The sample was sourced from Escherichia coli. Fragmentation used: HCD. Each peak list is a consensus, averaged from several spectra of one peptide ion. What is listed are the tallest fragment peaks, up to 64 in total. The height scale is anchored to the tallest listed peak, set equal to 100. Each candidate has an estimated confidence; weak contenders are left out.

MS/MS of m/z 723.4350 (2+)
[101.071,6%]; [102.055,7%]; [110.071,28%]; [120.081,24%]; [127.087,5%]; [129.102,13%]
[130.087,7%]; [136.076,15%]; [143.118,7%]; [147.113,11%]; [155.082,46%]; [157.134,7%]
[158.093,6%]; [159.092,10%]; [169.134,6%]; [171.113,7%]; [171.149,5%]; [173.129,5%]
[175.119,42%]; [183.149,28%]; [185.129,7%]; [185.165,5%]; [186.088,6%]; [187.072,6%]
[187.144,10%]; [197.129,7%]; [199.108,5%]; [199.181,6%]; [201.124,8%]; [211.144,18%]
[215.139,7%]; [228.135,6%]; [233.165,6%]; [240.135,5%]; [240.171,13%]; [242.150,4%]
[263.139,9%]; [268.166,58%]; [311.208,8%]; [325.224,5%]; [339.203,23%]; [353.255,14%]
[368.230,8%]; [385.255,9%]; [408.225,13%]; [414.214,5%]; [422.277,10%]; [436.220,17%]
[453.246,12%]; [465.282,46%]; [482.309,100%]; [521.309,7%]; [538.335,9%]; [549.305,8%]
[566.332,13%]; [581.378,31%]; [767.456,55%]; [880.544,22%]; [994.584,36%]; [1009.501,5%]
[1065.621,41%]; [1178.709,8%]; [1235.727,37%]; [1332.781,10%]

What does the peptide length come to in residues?
13 residues in total.

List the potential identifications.
LPGLANLWVPPIR
Confidence: almost certain, 99%

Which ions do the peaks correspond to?
y1+: 175.119
y3+: 385.255
y4+: 482.309
y5+: 581.378
y6+: 767.456
y7+: 880.544
y8+: 994.584
y9+: 1065.621
y10+: 1178.709
y11+: 1235.727
y12+: 1332.781
b2+: 211.144
b3+: 268.166
b6+: 566.332
y1-NH3+: 158.093
y3-NH3+: 368.230
y4-NH3+: 465.282
b6-NH3+: 549.305
a2+: 183.149
a3+: 240.171
a6+: 538.335
int. PG-CO: 127.087
int. GL-CO: 143.118
int. PG: 155.082
int. LA-CO: 157.134
int. VP-CO: 169.134
int. GL: 171.113
int. LA: 185.129
int. AN: 186.088
int. VP: 197.129
int. NL: 228.135
int. GLA: 242.150
int. PGLA: 339.203
int. NLW: 414.214
int. PGLAN: 453.246
immonium W: 159.092

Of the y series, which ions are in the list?
y1, y3, y4, y5, y6, y7, y8, y9, y10, y11 and y12.

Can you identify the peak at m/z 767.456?
m/z 767.456 represents y6+, namely the last 6 residues (WVPPIR), charge 1+.

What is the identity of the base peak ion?
The peak at m/z 482.309 is assigned to y4+, which represents the last 4 residues (PPIR), charge 1+.